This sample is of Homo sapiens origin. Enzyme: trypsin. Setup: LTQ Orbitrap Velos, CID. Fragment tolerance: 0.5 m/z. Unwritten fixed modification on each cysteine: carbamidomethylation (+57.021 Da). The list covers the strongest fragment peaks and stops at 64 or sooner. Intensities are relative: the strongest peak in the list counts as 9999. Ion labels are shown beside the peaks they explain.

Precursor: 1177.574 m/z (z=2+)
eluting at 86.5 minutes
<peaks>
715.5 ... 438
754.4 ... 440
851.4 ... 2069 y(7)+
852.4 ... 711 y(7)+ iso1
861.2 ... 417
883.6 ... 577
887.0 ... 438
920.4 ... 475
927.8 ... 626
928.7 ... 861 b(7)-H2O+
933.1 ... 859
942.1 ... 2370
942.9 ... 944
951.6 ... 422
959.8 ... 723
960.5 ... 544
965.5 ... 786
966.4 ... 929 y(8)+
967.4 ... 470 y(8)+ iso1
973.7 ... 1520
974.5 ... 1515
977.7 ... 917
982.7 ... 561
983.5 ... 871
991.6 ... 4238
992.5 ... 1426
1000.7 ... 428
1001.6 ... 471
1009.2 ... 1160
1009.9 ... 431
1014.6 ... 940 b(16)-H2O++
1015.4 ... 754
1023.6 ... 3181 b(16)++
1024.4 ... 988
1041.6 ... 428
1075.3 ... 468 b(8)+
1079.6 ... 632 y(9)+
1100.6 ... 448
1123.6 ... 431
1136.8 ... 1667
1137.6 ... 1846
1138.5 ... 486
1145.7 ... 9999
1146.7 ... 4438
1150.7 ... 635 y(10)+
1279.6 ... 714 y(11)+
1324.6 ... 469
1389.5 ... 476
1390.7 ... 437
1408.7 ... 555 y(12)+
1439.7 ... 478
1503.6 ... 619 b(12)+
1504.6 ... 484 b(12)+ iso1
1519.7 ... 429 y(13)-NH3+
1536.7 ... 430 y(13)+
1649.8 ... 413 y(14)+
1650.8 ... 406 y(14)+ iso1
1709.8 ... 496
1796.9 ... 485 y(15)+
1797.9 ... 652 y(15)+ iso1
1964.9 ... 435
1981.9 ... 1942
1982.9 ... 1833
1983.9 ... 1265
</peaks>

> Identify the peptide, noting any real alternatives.
CLHM[+15.9949]FLQEEAIDR[+10.0083]NYVPGK[+8.0142]
Probability correct: 0.99

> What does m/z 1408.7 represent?
The ion y(12)+ gives the peak at m/z 1408.7; it corresponds to the last 12 residues (EEAIDRNYVPGK), charge 1+.

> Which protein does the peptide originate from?
Sorting nexin-12 (SNX12, Q9UMY4), residues 141 to 159.

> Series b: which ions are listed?
b8, b12 and b16.

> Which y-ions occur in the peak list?
y7, y8, y9, y10, y11, y12, y13, y14 and y15.